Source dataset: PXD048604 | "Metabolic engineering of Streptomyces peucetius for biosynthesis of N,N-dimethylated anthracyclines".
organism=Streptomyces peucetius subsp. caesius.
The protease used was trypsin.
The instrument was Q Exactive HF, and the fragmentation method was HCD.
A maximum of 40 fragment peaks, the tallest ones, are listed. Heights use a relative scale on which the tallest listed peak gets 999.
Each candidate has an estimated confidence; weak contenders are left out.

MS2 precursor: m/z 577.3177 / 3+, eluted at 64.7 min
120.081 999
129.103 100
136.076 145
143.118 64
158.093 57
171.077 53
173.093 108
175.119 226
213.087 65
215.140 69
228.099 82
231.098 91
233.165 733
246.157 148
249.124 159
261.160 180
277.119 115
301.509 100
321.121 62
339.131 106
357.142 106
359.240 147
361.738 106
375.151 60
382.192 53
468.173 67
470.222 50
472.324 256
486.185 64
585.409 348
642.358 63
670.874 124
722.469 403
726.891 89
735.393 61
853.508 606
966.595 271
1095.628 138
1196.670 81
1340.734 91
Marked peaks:
  175.119 y1 +R
  246.157 y2 +A
  359.240 y3 +I
  472.324 y4 +L
  585.409 y5 +L
  722.469 y6 +H
  361.738 y6(2+)
  853.508 y7 +M
  966.595 y8 +I
  1095.628 y9 +E
  642.358 y11(2+) +ST
  1340.734 y12 +G
  670.874 y12(2+)
  735.393 y13(2+) +E
  261.160 b2 +IF
  158.093 y1-NH3
  233.165 a2
  213.087 int TE-H2O
  231.098 int TE
  249.124 int FE-CO
  277.119 int FE
  375.151 int EGST
  382.192 int IMH
  120.081 imm F
Putative IDs:
* IFEGSTEIMHLLIAR (confident)
PTMs: none; Formula: C78H128N20O22S; Calculated mass: 1728.9233 Da; Error: +4.6 ppm; Explained intensity: 80%; Backbone bonds with an ion: 12 of 14; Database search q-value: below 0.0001; Observed mass: 1728.931 Da